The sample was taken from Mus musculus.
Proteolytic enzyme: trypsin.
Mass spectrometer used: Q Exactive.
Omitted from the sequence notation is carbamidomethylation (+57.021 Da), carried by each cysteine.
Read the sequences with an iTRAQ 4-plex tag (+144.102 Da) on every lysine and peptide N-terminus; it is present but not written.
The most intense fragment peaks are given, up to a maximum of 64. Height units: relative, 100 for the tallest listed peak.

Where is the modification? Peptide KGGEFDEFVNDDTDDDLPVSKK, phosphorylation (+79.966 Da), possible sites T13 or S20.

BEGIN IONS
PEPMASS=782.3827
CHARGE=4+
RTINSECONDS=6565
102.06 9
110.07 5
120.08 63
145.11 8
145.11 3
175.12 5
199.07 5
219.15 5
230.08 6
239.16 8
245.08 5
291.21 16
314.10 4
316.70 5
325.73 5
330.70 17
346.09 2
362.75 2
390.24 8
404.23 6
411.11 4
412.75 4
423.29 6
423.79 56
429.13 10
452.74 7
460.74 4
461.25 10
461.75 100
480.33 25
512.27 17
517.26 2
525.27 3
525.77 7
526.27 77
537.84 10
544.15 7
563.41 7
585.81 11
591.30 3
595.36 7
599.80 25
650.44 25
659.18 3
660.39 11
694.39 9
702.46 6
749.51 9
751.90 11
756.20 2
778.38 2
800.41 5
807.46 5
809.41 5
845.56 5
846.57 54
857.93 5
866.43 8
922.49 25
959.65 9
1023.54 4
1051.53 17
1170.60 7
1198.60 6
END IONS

The modification must be on T13, not on S20, to fit y5 2+ at 423.79, y6 2+ at 480.33 and y5 at 846.57. Site: T13. Peptide: KGGEFDEFVNDDT(ph)DDDLPVSKK.

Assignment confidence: confident, 99%
Peak assignments: 291.21: y1, 563.41: y2, 650.44: y3, 325.73: y3 2+, 749.51: y4, 846.57: y5, 423.79: y5 2+, 959.65: y6, 480.33: y6 2+, 537.84: y7 2+, 595.36: y8 2+, 660.39: b4, 330.70: b4 2+, 807.46: b5, 404.23: b5 2+, 922.49: b6, 461.75: b6 2+, 1051.53: b7, 526.27: b7 2+, 1198.60: b8, 599.80: b8 2+, 694.39: y10-H3PO4 2+, 751.90: y11-H3PO4 2+, 809.41: y12-H3PO4 2+, 866.43: y13-H3PO4 2+, 452.74: b6-H2O 2+, 517.26: b7-H2O 2+, 1023.54: a7, 1170.60: a8, 230.08: int(ND), 245.08: int(DE), 346.09: int(DDD), 102.06: imm(E), 120.08: imm(F), 145.11: cleaved tag